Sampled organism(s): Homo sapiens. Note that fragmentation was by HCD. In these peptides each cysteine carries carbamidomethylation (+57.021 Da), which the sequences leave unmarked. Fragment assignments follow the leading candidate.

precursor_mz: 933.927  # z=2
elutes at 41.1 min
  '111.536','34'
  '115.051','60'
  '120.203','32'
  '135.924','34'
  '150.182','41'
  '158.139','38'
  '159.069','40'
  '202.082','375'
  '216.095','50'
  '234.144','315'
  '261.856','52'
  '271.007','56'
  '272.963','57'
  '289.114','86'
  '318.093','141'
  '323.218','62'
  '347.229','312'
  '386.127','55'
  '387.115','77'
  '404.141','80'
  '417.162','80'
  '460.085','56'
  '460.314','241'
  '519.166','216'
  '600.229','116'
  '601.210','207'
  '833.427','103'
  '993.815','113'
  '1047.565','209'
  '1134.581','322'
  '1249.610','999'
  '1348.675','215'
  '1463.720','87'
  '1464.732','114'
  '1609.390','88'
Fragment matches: 234.144 -> y2, 347.229 -> y3, 460.314 -> y4, 833.427 -> y7, 1047.565 -> y9, 1134.581 -> y10, 1249.610 -> y11, 1348.675 -> y12, 1463.720 -> y13, 202.082 -> b2, 289.114 -> b3, 404.141 -> b4, 519.166 -> b5, 386.127 -> b4-H2O, 387.115 -> b4-NH3, 600.229 -> b6-H2O, 601.210 -> b6-NH3, 318.093 -> SDD internal, 417.162 -> SDDV internal, 1464.732 -> y13 13C
Leading candidate: SNSDDVDSLTDEEILSK
Posterior probability: 99%
Modified residues: none
Chemical formula: C75H123N19O36
Intensity explained: 84%
Bond coverage: 11 of 16
Protein's organism: Homo sapiens
Order not shown by the fragments: S1-N2, L9-T10, D11-E13, S16-K17